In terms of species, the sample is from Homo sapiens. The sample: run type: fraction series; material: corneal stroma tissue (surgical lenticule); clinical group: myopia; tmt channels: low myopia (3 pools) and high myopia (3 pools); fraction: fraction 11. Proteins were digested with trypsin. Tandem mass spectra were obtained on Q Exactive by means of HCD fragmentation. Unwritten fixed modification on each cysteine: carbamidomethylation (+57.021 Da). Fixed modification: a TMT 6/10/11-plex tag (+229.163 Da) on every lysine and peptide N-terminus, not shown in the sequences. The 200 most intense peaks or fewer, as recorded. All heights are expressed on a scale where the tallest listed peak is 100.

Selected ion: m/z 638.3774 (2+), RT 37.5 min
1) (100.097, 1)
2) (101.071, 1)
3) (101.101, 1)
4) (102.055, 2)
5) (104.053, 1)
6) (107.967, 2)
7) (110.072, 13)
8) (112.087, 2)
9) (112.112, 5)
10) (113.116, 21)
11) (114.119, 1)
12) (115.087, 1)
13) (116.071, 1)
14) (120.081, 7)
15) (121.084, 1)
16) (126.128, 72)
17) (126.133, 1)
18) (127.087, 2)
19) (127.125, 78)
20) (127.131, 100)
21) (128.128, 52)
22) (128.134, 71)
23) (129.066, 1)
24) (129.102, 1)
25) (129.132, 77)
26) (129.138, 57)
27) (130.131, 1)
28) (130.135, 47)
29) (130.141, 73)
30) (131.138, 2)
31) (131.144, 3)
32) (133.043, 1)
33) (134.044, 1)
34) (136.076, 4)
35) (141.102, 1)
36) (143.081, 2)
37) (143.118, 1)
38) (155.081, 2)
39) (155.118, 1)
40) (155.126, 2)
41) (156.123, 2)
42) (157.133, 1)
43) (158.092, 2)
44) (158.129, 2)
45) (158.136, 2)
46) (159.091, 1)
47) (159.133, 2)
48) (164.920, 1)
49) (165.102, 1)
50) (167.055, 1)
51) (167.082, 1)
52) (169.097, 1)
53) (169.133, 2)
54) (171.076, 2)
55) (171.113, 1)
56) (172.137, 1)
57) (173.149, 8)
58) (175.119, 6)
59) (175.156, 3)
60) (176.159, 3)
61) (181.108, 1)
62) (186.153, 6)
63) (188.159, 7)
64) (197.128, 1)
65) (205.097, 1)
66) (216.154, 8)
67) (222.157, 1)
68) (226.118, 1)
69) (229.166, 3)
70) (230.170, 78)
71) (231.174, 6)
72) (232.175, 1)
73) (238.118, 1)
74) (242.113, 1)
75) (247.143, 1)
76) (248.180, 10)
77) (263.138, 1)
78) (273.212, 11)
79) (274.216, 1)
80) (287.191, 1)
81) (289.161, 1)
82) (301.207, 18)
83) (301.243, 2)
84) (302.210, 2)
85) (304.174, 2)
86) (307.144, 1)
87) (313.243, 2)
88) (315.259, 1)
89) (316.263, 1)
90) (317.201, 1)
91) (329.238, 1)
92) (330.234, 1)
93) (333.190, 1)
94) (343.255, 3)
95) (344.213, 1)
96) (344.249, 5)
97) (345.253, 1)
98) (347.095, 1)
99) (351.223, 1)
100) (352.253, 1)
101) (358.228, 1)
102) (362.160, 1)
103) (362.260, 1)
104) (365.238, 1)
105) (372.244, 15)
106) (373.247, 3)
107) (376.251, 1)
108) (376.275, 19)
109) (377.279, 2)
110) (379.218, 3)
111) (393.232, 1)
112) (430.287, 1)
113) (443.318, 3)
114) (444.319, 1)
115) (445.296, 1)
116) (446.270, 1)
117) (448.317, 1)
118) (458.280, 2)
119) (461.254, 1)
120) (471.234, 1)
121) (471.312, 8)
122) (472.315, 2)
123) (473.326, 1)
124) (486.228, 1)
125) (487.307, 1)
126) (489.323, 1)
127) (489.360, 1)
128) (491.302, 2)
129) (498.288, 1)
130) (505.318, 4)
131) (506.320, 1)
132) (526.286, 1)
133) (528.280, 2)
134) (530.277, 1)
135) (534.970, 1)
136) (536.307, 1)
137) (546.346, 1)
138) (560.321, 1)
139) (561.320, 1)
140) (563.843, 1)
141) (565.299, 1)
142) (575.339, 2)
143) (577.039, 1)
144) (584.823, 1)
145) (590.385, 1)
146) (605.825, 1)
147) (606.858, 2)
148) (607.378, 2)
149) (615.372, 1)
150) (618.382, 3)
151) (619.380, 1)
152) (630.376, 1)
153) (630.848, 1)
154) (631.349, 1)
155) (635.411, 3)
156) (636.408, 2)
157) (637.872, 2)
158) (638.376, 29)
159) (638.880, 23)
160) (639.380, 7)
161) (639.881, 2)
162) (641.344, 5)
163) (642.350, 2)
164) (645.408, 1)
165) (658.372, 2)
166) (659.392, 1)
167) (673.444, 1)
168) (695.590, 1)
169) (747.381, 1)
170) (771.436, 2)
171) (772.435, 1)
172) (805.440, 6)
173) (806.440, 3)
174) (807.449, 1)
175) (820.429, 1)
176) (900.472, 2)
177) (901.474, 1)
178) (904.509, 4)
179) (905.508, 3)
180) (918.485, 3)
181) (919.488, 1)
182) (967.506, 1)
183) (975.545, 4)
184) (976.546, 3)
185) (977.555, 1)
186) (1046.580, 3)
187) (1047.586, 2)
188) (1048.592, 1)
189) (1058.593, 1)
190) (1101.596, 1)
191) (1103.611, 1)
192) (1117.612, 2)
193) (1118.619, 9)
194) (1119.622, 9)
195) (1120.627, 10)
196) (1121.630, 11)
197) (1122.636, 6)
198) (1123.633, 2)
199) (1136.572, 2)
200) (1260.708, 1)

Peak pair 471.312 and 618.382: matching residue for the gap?
Delta = 147.070; match: phenylalanine (F) (residue mass 147.068).

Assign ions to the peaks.
376.275 y1 | 505.318 y2 | 658.372 y3 | 805.440 y4 | 904.509 y5 | 975.545 y6 | 301.207 b1 | 372.244 b2 | 471.312 b3 | 618.382 b4 | 771.436 b5 | 900.472 b6 | 487.307 y2-H2O | 641.344 y3-NH3 | 273.212 a1 | 344.249 a2 | 443.318 a3 | 590.385 a4 | 638.376 prec^2+ | 471.234 int. AVFH[Oxidation] | 102.055 imm E | 110.072 imm H | 120.081 imm F | 230.170 tag ion | 126.128 reporter | 126.133 reporter | 127.125 reporter | 127.131 reporter | 128.128 reporter | 128.134 reporter | 129.132 reporter | 129.138 reporter | 130.131 reporter | 130.135 reporter | 130.141 reporter | 131.138 reporter | 131.144 reporter | 121.084 imm F isotope | 231.174 tag ion isotope | 232.175 tag ion 2nd isotope | 274.216 a1 isotope | 302.210 b1 isotope | 345.253 a2 isotope | 373.247 b2 isotope | 377.279 y1 isotope | 444.319 a3 isotope | 472.315 b3 isotope | 506.320 y2 isotope | 619.380 b4 isotope | 638.880 prec^2+ isotope | 639.380 prec^2+ 2nd isotope | 639.881 prec^2+ 3rd isotope | 642.350 y3-NH3 isotope | 772.435 b5 isotope | 806.440 y4 isotope | 807.449 y4 2nd isotope | 901.474 b6 isotope | 905.508 y5 isotope | 976.546 y6 isotope | 977.555 y6 2nd isotope

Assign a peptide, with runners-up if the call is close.
#1 AAVFH[Oxidation]EK | strong

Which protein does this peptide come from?
Collagen alpha-2(VI) chain (COL6A2, P12110), residues 994 to 1000.